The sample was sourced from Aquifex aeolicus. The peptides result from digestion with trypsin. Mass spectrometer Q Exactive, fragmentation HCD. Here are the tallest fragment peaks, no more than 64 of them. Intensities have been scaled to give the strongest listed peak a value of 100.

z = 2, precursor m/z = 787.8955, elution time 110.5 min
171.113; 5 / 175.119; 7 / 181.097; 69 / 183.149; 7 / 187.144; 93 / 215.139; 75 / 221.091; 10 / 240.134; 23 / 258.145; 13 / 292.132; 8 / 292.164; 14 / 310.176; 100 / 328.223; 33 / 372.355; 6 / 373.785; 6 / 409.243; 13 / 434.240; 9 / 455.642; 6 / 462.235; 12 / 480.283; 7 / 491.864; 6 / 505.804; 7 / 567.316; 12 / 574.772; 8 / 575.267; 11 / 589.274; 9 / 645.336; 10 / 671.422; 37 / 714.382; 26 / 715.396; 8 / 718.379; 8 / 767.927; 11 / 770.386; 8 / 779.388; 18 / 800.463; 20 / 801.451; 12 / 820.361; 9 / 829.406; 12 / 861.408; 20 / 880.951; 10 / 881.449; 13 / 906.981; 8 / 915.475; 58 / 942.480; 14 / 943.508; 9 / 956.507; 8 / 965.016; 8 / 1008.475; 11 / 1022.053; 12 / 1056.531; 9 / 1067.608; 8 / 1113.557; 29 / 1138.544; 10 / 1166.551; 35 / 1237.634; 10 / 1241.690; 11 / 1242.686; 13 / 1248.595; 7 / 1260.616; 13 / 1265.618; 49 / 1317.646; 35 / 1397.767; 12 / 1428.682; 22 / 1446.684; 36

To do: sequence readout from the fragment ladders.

Since the precursor at m/z 787.8955 has charge 2+, its neutral mass is 1573.776 Da.

y ladder from the C-terminus, baseline water + proton = 19.018:
y2 310.176: +291.158 = a gap that may be K + Y (this step gives no order)
y3 409.243: +99.067 = V
y4 480.283: +71.040 = A
y5 567.316: +87.033 = S
y6 714.382: +147.066 = F
y7 829.406: +115.024 = D
y8 942.480: +113.074 = L/I
y9 1056.531: +114.051 = N
y10 1113.557: +57.026 = G
y11 1260.616: +147.059 = F
y12 1317.646: +57.030 = G
y13 1446.684: +129.038 = E
MH+ minus the last y ion: 128.10 = K

Starting from a proton (1.007), the b series reads from the N-terminus:
b2 258.145: +257.138 = a gap that may be E + K, or R + T (this step gives no order)
b4 462.235: +204.090 = a gap that may be F + G (this step gives no order)
b(n) 861.408: +399.173 = an unread stretch
b(n) 1008.475: +147.067 = F
b(n) 1166.551: +158.076 = a gap that may be A + S, or G + T (this step gives no order)
b(n) 1265.618: +99.067 = V
b(n) 1428.682: +163.064 = Y
Gap between the last b ion and the whole peptide (MH+, less water): 128.09 = K

The matching peptide is KEGFGNLDFSAVYK; 1573.778 Da is its calculated mass. The masses do not tell L from I, so that choice is not read from the ladders.

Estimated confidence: 0.99
Matched peaks: 310.176 (y2+) | 409.243 (y3+) | 480.283 (y4+) | 567.316 (y5+) | 714.382 (y6+) | 829.406 (y7+) | 942.480 (y8+) | 1056.531 (y9+) | 1113.557 (y10+) | 1260.616 (y11+) | 1317.646 (y12+) | 1446.684 (y13+) | 258.145 (b2+) | 462.235 (b4+) | 861.408 (b8+) | 1008.475 (b9+) | 1166.551 (b11+) | 1265.618 (b12+) | 1428.682 (b13+) | 292.164 (y2-H2O+) | 240.134 (b2-H2O+) | 574.772 (b11-H2O++) | 575.267 (b11-NH3++) | 1248.595 (b12-NH3+) | 434.240 (a4+) | 779.388 (prec-NH3++) | 171.113 (AV internal)